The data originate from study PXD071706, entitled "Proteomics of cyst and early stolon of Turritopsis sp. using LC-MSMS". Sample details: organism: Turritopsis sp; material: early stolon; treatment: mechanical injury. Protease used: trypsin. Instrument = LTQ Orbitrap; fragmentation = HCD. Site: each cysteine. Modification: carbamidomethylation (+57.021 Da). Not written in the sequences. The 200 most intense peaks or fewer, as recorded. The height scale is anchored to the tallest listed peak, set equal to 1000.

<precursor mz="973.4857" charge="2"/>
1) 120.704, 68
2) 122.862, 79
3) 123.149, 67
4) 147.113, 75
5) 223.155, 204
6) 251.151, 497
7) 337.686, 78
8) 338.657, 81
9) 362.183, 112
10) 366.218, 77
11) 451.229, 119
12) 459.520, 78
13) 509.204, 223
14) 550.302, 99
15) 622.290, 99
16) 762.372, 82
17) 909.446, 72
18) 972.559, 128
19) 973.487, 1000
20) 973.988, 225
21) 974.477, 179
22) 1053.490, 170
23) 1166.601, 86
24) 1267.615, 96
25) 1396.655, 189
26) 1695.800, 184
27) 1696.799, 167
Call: HLEAVETLGSTSVICSDK
Est. probability: 0.99
Modified residues: only the fixed ones
Calculated mass: 1944.9463 Da
Precursor error: +5.4 ppm
Backbone bonds with an ion: 9 of 17
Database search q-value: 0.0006
Observed mass: 1944.957 Da
Order taken from the database: H1-L2, E3-A4, T7-L8, G9-S10, T11-V13, C15-D17
Fragment matches: 147.113 y1+, 509.204 y4+, 622.290 y5+, 909.446 y8+, 1053.490 y10+, 1267.615 y12+, 1396.655 y13+, 1695.800 y16+, 251.151 b2+, 451.229 b4+, 550.302 b5+, 362.183 b3-H2O+, 762.372 b7-H2O+, 223.155 a2+, 973.487 precursor++, 973.988 precursor++ isotope, 1696.799 y16+ isotope